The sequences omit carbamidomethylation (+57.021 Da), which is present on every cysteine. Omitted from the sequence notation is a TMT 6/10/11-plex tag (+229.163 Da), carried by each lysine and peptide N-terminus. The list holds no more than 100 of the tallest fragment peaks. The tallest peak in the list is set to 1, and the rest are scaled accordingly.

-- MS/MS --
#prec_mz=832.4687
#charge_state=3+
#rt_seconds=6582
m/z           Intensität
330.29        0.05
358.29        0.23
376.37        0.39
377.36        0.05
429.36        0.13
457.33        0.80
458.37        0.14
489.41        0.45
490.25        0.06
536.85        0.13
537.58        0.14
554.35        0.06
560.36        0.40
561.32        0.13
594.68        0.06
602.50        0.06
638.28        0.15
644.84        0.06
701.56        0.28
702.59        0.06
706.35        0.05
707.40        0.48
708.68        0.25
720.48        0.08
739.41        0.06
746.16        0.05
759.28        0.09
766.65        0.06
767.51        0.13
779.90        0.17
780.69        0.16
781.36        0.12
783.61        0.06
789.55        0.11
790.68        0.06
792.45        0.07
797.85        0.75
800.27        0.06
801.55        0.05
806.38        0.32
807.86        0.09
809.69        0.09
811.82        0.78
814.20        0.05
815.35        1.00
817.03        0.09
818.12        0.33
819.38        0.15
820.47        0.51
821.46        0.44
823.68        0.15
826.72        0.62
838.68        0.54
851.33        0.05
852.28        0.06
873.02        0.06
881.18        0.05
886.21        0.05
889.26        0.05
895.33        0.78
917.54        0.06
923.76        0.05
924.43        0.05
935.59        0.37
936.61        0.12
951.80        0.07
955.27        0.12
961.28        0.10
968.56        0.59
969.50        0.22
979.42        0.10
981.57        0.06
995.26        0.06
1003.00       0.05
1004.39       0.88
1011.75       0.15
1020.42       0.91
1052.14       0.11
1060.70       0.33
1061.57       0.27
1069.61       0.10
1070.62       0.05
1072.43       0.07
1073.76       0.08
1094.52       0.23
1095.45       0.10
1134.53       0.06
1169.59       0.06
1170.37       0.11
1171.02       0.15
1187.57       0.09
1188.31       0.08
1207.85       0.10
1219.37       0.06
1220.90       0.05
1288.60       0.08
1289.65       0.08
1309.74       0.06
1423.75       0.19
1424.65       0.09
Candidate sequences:
1) GAVPPSIQDLTDHDLFAIK 99%
Error: +0.2 ppm | Intensity explained: 57% | Protein match: Splicing factor, arginine/serine-rich 19 (Scaf1, Q5U4C3) | Location: 641-659 | Protein's organism: Mus musculus | Measured neutral mass: 2494.384 Da
Annotated peaks:
1020.42 → y16++
1004.39 → b17++
457.33 → b3
895.33 → b15++
826.72 → p-H2O+++
968.56 → b16++
838.68 → b14++
820.47 → y5
707.40 → y4
489.41 → y2
560.36 → y3
376.37 → y1
935.59 → y6
1060.70 → b18++
701.56 → y10++
1094.52 → b9
358.29 → b2
1423.75 → b12
458.37 → b3 13C
429.36 → a3
536.85 → y7++
561.32 → y3 13C
781.36 → b13++
936.61 → y6 13C
1069.61 → y17++
1095.45 → b9 13C
1207.85 → b10
979.42 → b8
759.28 → y11++
1424.65 → b12 13C
1187.57 → y8
1288.60 → y9
1289.65 → y9 13C
720.48 → b6-H2O
490.25 → y2 13C
644.84 → y9++
1169.59 → y8-H2O
554.35 → b4
917.54 → y6-H2O
377.36 → y1 13C
330.29 → a2
851.33 → b7

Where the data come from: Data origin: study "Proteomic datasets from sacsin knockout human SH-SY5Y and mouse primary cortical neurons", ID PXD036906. The sample was prepared from Mus musculus. Cleavage enzyme: trypsin. Fragmentation type: CID. Fragments were measured at unit resolution, so match them within 0.5 m/z.